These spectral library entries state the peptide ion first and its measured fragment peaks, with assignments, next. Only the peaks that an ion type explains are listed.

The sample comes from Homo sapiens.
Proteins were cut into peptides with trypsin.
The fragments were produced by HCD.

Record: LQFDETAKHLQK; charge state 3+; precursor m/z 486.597
<120.08, 24>(F immonium) <129.10, 27>(y1-H2O) <130.09, 10>(y1-NH3) <147.11, 17>(y1) <214.16, 4>(a2) <225.12, 26>(b2-NH3) <235.11, 12>(int(FD-CO)) <242.15, 42>(b2) <245.08, 9>(int(DE)) <251.15, 7>(int(HL))
<257.16, 12>(y2-H2O) <258.14, 17>(y2-NH3) <263.10, 23>(int(FD)) <275.17, 15>(y2) <388.26, 13>(y3) <413.25, 7>(y7++) <468.77, 12>(y8-H2O++) <477.77, 19>(y8++) <507.30, 5>(y4-H2O) <525.32, 24>(y4)
<526.77, 6>(y9-NH3++) <535.29, 23>(y9++) <599.81, 13>(y10-H2O++) <600.31, 19>(y10-NH3++) <608.82, 100>(y10++) <653.41, 10>(y5) <663.85, 21>(y11-H2O++) <664.34, 71>(y11-NH3++) <672.85, 14>(y11++) <724.45, 17>(y6)
<825.50, 13>(y7) <954.54, 7>(y8) <1069.56, 7>(y9)
Confidence: 99%

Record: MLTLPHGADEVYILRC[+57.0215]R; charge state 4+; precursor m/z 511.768
<175.12, 5>(y1) <187.14, 35>(int(LT-CO)) <197.13, 10>(int(LT-H2O)) <207.12, 7>(int(PH-CO)) <215.14, 13>(int(LT)) <217.14, 80>(a2) <235.12, 26>(int(PH)) <245.13, 11>(b2) <490.28, 9>(y7++) <496.92, 61>(y12+++)
<529.27, 41>(y13+++) <554.80, 19>(y8++) <587.31, 8>(y4-NH3) <612.32, 9>(y9++) <638.34, 7>(y16+++) <647.84, 8>(y10++) <676.34, 99>(y11++) <700.40, 7>(y5-NH3) <744.87, 39>(y12++) <784.89, 6>(y13-NH3++)
<793.40, 100>(y13++) <849.95, 5>(y14++)
Confidence: 99%

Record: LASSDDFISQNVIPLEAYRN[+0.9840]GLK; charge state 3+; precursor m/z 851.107
<185.13, 12>(b2) <216.10, 4>(int(SQ)) <244.16, 7>(a3) <317.22, 5>(y3) <330.14, 5>(int(SQN)) <429.21, 8>(int(SQNV)) <581.32, 18>(y10++) <637.86, 4>(y11++) <822.45, 7>(y7) <831.40, 4>(b8-H2O)
<849.41, 5>(b8) <908.50, 10>(y16++) <951.50, 8>(y8) <982.04, 8>(y17++) <1039.55, 6>(y18++) <1046.56, 5>(y9-H2O) <1097.06, 5>(y19++) <1140.59, 7>(y20++) <1144.61, 5>(y10-NH3) <1161.63, 100>(y10)
<1178.53, 6>(b11) <1184.09, 18>(y21++) <1274.71, 18>(y11) <1373.78, 5>(y12) <1487.84, 8>(y13) <1702.93, 4>(y15)
Confidence: 99%